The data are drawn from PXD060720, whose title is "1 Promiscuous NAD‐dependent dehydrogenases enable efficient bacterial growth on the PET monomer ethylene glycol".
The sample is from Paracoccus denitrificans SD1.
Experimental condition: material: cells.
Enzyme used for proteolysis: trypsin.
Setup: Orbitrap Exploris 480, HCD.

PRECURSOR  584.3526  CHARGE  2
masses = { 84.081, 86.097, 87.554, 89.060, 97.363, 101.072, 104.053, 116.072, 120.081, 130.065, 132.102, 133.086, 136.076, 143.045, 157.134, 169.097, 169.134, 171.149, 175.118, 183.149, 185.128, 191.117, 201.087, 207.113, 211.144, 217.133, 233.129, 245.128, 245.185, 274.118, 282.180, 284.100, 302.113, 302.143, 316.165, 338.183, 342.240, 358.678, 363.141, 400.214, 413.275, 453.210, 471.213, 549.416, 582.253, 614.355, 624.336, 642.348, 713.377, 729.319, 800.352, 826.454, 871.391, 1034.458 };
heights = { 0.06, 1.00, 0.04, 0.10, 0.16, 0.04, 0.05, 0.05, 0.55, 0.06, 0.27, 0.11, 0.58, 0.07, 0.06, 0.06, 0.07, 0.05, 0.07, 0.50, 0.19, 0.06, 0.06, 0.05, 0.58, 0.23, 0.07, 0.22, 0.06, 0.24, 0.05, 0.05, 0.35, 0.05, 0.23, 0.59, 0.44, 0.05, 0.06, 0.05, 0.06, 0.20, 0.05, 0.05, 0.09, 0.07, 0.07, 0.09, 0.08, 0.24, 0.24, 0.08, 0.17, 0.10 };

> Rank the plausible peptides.
1) LAETGGLLAPLI | firm

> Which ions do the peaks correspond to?
86.097 immonium L/I | 342.240 y3 | 132.102 y1 | 185.128 b2 | 642.348 b7 | 826.454 b9 | 624.336 b7-H2O | 245.185 y2 | 413.275 y4 | 157.134 a2 | 282.180 internal LAP
Looks chimeric with: DWVPFAYAAFEDYR [z=3] - 175.118 y1 | 302.113 b2 | 338.183 y2 | 453.210 y3 | 582.253 y4 | 729.319 y5 | 800.352 y6 | 871.391 y7 | 1034.458 y8